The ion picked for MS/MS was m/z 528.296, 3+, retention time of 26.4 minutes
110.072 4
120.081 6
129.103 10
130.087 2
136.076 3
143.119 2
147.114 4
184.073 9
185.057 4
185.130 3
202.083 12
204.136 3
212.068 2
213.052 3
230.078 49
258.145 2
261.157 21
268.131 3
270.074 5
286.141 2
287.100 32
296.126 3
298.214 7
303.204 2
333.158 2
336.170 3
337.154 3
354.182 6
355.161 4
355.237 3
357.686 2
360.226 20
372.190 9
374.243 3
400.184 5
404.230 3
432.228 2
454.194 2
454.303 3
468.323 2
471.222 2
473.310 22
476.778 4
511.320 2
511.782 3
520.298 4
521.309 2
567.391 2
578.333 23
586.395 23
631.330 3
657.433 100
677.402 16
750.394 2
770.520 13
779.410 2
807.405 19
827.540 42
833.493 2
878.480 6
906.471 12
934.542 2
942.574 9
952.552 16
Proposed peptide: DRLYTTGVVGFAGVK
Est. probability: 99%
Other possibilities: n/a
Formula: C72H115N19O21
Observed mass: 1581.866 Da
Explained peaks: 578.333: y(6), 261.157: y(5)^2, 807.405: b(7), 677.402: y(7), 906.471: b(8), 129.103: y(1)-H2O, 878.480: a(8), 120.081: imm. F, 147.114: y(1), 136.076: imm. Y, 374.243: y(4), 521.309: y(5), 130.087: y(1)-NH3, 303.204: y(3), 833.493: y(9), 934.542: y(10), 258.145: internal-TGV, 779.410: a(7), 333.158: internal-GFAG
Another precursor seems to contribute: NDGIAILVGGK, 2+, precursor 528.81. Ions: 204.136: y(2), 230.078: b(2), 287.100: b(3), 360.226: y(4), 400.184: b(4), 471.222: b(5), 473.310: y(5), 586.395: y(6), 657.433: y(7), 770.520: y(8), 827.540: y(9)

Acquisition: The sample under study is from Acididesulfobacillus acetoxydans. Recorded for this sample: strain: DSM 29876; material: cells; medium: anoxic basal medium with glycerol and yeast extract; time: mid-exponential phase; treatment: nitrate as electron acceptor (20 mM nitrate). The peptides come from proteins digested with trypsin. Which instrument and fragmentation? Orbitrap Exploris 480 and HCD.